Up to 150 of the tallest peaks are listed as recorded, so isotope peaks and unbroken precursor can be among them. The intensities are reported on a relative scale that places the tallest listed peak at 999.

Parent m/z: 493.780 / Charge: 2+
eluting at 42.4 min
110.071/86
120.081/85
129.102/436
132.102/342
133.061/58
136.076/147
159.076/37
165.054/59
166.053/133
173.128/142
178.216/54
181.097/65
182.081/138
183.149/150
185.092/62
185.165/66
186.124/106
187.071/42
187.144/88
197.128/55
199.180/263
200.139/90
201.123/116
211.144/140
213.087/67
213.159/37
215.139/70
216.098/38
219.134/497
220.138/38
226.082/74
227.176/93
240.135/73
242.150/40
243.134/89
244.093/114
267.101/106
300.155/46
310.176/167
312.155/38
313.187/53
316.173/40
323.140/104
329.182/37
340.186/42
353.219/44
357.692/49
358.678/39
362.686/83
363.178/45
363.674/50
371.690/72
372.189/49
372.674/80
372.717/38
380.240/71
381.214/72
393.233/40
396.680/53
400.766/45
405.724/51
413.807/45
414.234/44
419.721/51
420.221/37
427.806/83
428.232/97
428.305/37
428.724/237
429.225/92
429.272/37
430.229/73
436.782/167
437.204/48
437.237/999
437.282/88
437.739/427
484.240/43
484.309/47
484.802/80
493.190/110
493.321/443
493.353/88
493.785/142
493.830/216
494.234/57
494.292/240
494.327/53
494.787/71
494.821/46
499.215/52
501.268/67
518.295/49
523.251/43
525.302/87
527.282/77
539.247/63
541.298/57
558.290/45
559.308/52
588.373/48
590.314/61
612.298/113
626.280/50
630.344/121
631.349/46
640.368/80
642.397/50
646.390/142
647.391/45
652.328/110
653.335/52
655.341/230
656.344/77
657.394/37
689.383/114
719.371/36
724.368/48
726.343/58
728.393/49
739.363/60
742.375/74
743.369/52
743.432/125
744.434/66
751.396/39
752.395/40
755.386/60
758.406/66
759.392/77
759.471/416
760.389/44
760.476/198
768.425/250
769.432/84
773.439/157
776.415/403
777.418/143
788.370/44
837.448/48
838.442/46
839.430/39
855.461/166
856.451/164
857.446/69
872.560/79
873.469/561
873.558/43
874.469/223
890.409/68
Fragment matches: 437.237 is y8 2+ | 873.469 is y8 | 219.134 is y2 | 437.739 is y8 2+ M+1 | 776.415 is y7 | 132.102 is y1 | 768.425 is b7 | 428.724 is y8-NH3 2+ | 655.341 is int(PSKDVQ) | 874.469 is y8 M+1 | 855.461 is b8 | 183.149 is a2 | 777.418 is y7 M+1 | 211.144 is b2 | 201.123 is y2-H2O | 689.383 is y6 | 428.232 is b8 2+ | 429.225 is y8-NH3 2+ M+1 | 769.432 is b7 M+1 | 640.368 is b6 | 759.392 is y7-NH3 | 656.344 is int(PSKDVQ) M+1 | 527.282 is int(PSKDV) | 430.229 is int(SKDV) | 758.406 is y7-H2O | 541.298 is b5 | 313.187 is int(PSK) | 419.721 is b8-NH3 2+ | 837.448 is b8-H2O | 760.389 is y7-NH3 M+1 | 751.396 is b7-NH3 | 220.138 is y2 M+1 | 420.221 is b8-NH3 2+ M+1 | 329.182 is y3-H2O
Hits:
* LPSKDVQSL, almost certain
Elemental formula: C43H75N11O15; Calculated mass: 985.5444 Da; From protein: Sorting nexin-25 (SNX25, Q9H3E2); Residues: 116-124; Protein's organism: Homo sapiens; Stretches of unproven order: K4-D5

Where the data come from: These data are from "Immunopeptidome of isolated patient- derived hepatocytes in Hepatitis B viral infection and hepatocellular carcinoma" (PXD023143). The biological material was derived from Homo sapiens. Experimental condition: extract: HLA-I bound peptides (immunoprecipitation). Protease digestion: not performed. Fragmentation: HCD; instrument: Orbitrap Fusion Lumos.